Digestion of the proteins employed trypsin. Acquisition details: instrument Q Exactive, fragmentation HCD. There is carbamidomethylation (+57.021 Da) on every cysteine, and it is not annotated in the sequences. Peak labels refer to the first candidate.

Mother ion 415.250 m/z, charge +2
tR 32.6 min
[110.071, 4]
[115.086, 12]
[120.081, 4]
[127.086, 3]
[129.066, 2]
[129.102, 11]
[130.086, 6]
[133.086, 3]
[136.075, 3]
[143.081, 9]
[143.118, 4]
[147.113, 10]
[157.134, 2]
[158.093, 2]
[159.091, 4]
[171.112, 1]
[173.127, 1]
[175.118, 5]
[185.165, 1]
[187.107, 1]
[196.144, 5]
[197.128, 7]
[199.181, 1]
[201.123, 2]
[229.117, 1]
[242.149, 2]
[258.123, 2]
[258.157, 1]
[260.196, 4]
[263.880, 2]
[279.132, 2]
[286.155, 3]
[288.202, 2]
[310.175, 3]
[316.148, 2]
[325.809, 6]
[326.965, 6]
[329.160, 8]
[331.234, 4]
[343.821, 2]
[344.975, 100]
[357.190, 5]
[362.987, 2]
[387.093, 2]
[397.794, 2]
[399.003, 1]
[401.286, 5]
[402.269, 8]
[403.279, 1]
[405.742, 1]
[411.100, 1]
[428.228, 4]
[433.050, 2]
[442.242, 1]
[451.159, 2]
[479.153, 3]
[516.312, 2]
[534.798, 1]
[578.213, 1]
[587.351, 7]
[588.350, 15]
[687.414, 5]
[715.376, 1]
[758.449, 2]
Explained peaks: 147.113 = y(1), 260.196 = y(2), 331.234 = y(3), 402.269 = y(4), 588.350 = y(5), 687.414 = y(6), 758.449 = y(7), 143.081 = b(2), 242.149 = b(3), 428.228 = b(4), 129.102 = y(1)-H2O, 130.086 = y(1)-NH3, 115.086 = a(2), 329.160 = internal WAA, 357.190 = internal AVW, 442.242 = internal WAAI, 159.091 = W immonium
Hits: {"AAVWAAIK": "very strong, 99%"}
Elemental formula: C40H64N10O9
Monoisotopic mass: 828.4858 Da
Matched intensity: 33%
Bonds covered: 7 of 7
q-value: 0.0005
Neutral mass: 828.485 Da
Stretches of unproven order: none